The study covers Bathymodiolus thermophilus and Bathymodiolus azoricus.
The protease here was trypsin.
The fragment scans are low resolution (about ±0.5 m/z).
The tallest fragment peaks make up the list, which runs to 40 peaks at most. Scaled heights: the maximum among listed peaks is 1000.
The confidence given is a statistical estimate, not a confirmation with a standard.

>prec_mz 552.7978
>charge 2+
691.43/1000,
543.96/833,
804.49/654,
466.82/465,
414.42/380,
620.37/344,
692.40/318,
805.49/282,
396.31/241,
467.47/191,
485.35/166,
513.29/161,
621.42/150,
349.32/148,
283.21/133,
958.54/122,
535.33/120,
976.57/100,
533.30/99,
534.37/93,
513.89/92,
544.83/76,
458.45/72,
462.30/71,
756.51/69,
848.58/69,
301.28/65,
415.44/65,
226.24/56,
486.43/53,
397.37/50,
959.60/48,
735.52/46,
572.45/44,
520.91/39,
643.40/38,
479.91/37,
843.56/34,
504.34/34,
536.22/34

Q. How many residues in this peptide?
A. Residue count: 11.

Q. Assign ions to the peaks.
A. y3 349.32 | y4 462.30 | y5 533.30 | y6 620.37 | y7 691.43 | y8 804.49 | y9^2 466.82 | b3 301.28 | b4 414.42 | b5 485.35 | b6 572.45 | b7 643.40 | b8 756.51 | b9 843.56 | b10 958.54 | b10^2 479.91 | b3-H2O 283.21 | b4-H2O 396.31 | parent-H2O^2 543.96 | b4+i 415.44 | b5+i 486.43 | y6+i 621.42 | y7+i 692.40 | y8+i 805.49 | b10+i 959.60

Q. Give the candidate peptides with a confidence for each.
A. GDKLASAISDK [high]

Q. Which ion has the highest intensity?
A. The ion observed at m/z 691.43 is y7. It represents the last 7 residues (ASAISDK), charge 1+.

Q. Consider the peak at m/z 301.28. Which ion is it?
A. At m/z 301.28: b3, corresponding to the first 3 residues (GDK), charge 1+.

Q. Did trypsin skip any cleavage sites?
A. It contains 1, located after K3.